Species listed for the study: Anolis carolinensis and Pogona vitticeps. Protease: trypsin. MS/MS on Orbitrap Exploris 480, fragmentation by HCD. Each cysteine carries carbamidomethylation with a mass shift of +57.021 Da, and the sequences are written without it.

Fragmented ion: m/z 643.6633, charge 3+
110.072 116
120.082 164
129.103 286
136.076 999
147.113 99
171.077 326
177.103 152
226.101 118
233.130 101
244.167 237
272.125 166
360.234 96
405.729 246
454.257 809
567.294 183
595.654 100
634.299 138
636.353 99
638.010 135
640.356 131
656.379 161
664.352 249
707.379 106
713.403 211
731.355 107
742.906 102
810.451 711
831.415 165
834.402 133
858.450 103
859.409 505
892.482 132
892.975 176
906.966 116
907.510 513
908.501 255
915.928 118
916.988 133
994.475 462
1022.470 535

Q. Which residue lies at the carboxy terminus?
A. It is lysine (K).

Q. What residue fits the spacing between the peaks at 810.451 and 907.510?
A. The residue matching the gap of 97.059 is proline (P), residue mass 97.053.

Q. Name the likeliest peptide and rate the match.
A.
#1 GAYARDPQYPPGPPAFPK | 99%

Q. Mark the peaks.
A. immonium F = 120.08 | y1-H2O = 129.10 | immonium Y = 136.08 | y1 = 147.11 | y2 = 244.17 | y8 2+ = 405.73 | y9 2+ = 454.26 | int. PGPPAF = 567.29 | b6 = 634.30 | y6 = 656.38 | y7 = 713.40 | b7 = 731.36 | y8 = 810.45 | a8 = 831.42 | b16-H2O 2+ = 834.40 | b8 = 859.41 | y9 = 907.51 | a9 = 994.48 | b9 = 1022.47

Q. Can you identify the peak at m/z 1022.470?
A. m/z 1022.470 is identified as b9, representing the first 9 residues (GAYARDPQY), charge 1+.